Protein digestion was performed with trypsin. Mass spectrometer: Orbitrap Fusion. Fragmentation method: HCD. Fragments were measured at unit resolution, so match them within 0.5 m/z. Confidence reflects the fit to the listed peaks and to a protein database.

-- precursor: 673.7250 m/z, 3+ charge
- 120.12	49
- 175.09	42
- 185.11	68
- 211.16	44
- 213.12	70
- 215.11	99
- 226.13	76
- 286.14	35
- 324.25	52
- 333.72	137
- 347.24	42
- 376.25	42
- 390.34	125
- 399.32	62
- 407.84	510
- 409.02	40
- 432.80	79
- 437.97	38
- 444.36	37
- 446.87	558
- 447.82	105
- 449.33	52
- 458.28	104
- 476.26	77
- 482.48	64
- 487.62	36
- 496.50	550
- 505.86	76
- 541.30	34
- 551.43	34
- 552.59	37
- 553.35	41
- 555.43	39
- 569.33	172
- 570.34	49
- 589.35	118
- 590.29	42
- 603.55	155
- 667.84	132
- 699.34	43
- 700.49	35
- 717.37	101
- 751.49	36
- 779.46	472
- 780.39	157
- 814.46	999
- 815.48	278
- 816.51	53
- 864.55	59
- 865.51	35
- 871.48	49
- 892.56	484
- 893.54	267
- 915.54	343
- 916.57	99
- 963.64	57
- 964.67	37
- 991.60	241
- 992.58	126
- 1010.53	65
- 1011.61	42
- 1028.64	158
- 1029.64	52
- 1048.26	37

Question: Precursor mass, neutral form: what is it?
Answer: A neutral mass of 2018.153 Da follows from (m/z − 1.00728) × 3.

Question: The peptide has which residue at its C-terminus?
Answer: Arginine, R.

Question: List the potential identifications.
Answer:
* ERPSVPLLVLTPQLETAR (confidence 99%)

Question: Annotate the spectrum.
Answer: 175.09 y1 | 347.24 y3 | 476.26 y4 | 589.35 y5 | 717.37 y6 | 814.46 y7 | 407.84 y7++ | 915.54 y8 | 1028.64 y9 | 286.14 b2 | 569.33 b5 | 333.72 b6++ | 779.46 b7 | 390.34 b7++ | 892.56 b8 | 446.87 b8++ | 991.60 b9 | 496.50 b9++ | 603.55 b11++ | 1010.53 y9-H2O | 541.30 a5 | 751.49 a7 | 864.55 a8 | 458.28 y4-H2O or y8++ | 667.84 parent-H2O+++ | 570.34 b5 isotope | 590.29 y5 isotope | 780.39 b7 isotope | 815.48 y7 isotope | 893.54 b8 isotope | 916.57 y8 isotope | 992.58 b9 isotope | 1029.64 y9 isotope

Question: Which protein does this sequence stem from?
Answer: Pyruvate kinase (pyk, A0A7Y7QX48, Sphingomonas sanguinis), residues 394 to 411; number of other genes with the same peptide: 3.

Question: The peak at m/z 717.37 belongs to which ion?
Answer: The signal at m/z 717.37 corresponds to y6, namely the last 6 residues (QLETAR), charge 1+.

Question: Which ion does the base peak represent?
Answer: The annotation at m/z 814.46 is y7, which stands for the last 7 residues (PQLETAR), charge 1+.